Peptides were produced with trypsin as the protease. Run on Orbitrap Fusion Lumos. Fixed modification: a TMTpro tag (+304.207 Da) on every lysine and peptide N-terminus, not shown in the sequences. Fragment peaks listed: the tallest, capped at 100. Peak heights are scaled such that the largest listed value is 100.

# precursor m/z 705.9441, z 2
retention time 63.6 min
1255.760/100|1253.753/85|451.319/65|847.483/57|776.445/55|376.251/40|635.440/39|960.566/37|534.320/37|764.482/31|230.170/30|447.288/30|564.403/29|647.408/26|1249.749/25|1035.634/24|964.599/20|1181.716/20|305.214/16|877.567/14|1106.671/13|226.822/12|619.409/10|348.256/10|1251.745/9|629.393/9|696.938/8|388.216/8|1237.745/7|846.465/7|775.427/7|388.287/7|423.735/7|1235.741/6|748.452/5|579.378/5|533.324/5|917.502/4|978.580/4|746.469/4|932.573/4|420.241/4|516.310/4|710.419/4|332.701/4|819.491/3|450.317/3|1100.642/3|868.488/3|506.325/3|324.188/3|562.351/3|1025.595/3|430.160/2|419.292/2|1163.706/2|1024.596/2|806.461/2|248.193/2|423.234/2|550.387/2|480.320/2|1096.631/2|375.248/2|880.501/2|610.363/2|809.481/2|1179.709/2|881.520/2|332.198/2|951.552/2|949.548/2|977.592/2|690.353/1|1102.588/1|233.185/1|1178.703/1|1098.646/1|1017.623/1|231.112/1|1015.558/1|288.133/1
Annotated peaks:
451.319 → y1
564.403 → y2
635.440 → y3
764.482 → y4
877.567 → y5
964.599 → y6
1035.634 → y7
376.251 → b1
447.288 → b2
534.320 → b3
647.408 → b4
776.445 → b5
847.483 → b6
960.566 → b7
746.469 → y4-H2O
1017.623 → y7-H2O
516.310 → b3-H2O
629.393 → b4-H2O
348.256 → a1
419.292 → a2
506.325 → a3
619.409 → a4
748.452 → a5
819.491 → a6
932.573 → a7
696.938 → precursor-H2O 2+
305.214 → intact tag
Proposed sequence: AASIEALK (almost certain)
PTMs: only the fixed ones; Formula: C51[13C]14H113N11[15N]4O18; Monoisotopic mass: 1409.8739 Da; Share of listed intensity explained: 57%; Backbone bonds with an ion: 7 of 7
Probable second peptide in the scan: DINQAAGQFSAMQK, 3+, precursor 706.38. Ions: b2 533.324, y2 579.378, y3 710.419, b4 775.427, b5 846.465, y5 868.488, b6 917.502, y6 1015.558